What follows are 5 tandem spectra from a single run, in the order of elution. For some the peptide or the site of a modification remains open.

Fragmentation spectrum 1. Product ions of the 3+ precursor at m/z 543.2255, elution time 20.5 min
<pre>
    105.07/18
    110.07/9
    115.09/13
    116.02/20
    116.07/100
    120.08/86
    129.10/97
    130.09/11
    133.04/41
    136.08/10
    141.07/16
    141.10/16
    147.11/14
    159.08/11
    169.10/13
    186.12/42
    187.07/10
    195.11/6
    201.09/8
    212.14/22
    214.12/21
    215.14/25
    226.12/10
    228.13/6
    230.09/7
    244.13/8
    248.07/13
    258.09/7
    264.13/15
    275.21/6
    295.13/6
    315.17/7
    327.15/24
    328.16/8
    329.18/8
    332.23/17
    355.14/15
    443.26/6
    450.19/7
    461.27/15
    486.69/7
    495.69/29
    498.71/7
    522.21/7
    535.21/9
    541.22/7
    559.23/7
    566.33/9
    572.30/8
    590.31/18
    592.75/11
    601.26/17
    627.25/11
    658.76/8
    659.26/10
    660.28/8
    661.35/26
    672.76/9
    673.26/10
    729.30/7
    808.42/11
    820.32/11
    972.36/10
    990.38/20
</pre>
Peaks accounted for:
116.07 → y1
133.04 → imm C(cam)
495.69 → b8^2+
990.38 → b8
355.14 → internal-C[+57.0215]PP
248.07 → b2
169.10 → y2-H2O
592.75 → b10^2+
972.36 → b8-H2O
673.26 → b11^2+ iso1
110.07 → imm H
672.76 → b11^2+
535.21 → b9-H2O^2+
486.69 → b8-H2O^2+
729.30 → b6
Suggested sequence: SC[+57.0215]DKTHTC[+57.0215]PPC[+57.0215]PAP
Confidence in the match: strong
Other candidates: none found

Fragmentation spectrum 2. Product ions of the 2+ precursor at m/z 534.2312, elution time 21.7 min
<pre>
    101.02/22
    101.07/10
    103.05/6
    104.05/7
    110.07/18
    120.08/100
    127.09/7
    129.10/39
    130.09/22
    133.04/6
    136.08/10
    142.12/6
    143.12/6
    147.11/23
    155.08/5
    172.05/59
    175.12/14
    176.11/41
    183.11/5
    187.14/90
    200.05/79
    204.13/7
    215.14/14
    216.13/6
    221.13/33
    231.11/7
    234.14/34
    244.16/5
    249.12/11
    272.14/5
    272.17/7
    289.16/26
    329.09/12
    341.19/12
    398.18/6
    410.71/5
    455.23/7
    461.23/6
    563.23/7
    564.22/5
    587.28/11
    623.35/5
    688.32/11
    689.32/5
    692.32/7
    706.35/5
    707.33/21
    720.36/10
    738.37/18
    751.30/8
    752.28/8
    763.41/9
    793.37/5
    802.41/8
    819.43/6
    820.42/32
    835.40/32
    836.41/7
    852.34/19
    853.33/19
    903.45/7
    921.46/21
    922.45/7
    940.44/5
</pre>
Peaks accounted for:
187.14 → a2
289.16 → y2
853.33 → y7
215.14 → b2
175.12 → y1
752.28 → y6
104.05 → imm M
133.04 → imm C(cam)
564.22 → y4
272.14 → y2-NH3
Suggested sequence: TITGMC[+57.0215]N[+0.9840]NR
Confidence in the match: weak
Other candidates: none found

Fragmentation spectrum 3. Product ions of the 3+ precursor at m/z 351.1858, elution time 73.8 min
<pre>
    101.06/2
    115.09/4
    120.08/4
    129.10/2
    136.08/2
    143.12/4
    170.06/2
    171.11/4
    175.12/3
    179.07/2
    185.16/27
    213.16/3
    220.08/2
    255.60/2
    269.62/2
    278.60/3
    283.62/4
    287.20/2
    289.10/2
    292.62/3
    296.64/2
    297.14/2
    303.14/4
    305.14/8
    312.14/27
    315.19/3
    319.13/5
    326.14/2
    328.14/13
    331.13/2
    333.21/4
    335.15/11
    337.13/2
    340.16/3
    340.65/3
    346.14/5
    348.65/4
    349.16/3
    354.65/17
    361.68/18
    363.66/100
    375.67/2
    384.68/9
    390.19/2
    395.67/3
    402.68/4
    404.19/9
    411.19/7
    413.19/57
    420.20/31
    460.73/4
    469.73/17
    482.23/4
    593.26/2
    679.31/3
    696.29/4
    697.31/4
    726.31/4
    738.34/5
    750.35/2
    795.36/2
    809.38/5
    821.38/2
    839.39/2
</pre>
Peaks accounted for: no ion series assigned
Suggested sequence: no confident match

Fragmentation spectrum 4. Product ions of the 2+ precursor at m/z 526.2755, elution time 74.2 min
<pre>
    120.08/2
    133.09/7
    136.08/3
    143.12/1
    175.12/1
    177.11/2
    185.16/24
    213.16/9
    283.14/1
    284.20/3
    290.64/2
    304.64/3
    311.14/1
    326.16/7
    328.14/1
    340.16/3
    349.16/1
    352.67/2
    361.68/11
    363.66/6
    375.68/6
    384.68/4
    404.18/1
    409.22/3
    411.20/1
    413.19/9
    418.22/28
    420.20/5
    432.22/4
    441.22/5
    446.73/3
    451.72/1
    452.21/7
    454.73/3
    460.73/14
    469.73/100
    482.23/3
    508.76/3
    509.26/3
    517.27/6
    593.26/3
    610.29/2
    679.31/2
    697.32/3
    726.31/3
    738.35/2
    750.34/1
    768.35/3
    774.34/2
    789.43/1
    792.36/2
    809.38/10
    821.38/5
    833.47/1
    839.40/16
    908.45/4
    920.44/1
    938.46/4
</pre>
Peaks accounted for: no ion series assigned
Suggested sequence: unknown

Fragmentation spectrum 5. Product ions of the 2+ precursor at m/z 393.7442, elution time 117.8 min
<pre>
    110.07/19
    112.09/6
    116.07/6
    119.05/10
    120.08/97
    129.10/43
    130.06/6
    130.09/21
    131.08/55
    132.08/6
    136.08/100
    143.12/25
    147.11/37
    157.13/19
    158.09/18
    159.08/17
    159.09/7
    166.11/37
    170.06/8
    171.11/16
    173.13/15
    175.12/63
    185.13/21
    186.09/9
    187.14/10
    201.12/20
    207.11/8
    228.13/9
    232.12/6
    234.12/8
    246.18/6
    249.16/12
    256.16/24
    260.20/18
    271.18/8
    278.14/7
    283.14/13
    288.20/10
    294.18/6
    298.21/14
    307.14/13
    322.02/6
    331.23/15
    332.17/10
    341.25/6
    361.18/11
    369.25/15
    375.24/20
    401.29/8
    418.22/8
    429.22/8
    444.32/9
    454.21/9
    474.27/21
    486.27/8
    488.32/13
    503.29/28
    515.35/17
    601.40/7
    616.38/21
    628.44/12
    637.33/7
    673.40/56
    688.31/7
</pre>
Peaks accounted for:
175.12 → y1
673.40 → y6
503.29 → y4
143.12 → a2
616.38 → y5
375.24 → y3
158.09 → y1-NH3
171.11 → b2
288.20 → y2
486.27 → y4-NH3
271.18 → y2-NH3
112.09 → imm R-NH3
Suggested sequence: LGLQSLR
Confidence in the match: strong
Other candidates: none found

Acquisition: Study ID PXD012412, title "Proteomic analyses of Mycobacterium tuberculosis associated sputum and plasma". Species in the dataset: Mycobacterium tuberculosis and Homo sapiens. enzyme=trypsin. The peptide ions were fragmented by HCD; the mass spectrometer was Q Exactive.